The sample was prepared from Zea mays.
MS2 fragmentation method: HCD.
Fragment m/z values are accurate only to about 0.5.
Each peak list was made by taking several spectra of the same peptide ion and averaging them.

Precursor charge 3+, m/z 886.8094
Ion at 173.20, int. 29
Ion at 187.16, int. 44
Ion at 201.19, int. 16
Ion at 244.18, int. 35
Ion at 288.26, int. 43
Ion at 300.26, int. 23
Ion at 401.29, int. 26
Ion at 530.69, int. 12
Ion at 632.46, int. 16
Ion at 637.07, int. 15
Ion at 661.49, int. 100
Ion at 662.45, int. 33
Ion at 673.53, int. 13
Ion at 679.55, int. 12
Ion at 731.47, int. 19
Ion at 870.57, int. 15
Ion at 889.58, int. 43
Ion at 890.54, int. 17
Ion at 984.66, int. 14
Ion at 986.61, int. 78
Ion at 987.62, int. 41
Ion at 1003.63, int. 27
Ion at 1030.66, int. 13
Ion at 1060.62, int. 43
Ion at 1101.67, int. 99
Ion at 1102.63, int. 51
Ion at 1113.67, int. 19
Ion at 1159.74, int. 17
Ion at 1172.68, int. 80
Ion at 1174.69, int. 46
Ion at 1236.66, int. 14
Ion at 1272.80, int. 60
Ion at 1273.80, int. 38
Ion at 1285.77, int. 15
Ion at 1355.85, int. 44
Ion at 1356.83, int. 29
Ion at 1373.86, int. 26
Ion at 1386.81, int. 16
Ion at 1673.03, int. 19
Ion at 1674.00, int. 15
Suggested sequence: IEEGLGPHGLGIVTIADVPEFPELR
Confidence: 90%
Could also be: none found
Mods: none | Theoretical neutral mass: 2657.4065 Da | Matched intensity: 73% | Bonds covered: 10 of 24 | Order taken from the database: I1-G6, P7-L10, I12-V13, V18-E20, F21-E23, L24-R25
Assignments: y2 at 288.26; y5 at 661.49; y8 at 986.61; y9 at 1101.67; y10 at 1172.68; y11 at 1285.77; y12 at 1386.81; y19++ at 1030.66; b6++ at 300.26; b10 at 1003.63; b11 at 1060.62; b11++ at 530.69; b13 at 1272.80; b13++ at 637.07; b14 at 1373.86; b17 at 1673.03; y7-NH3 at 870.57; b14-H2O at 1355.85; a4 at 401.29; y5 isotope at 662.45; y8 isotope at 987.62; y9 isotope at 1102.63; b13 isotope at 1273.80; b14-H2O isotope at 1356.83; b17 isotope at 1674.00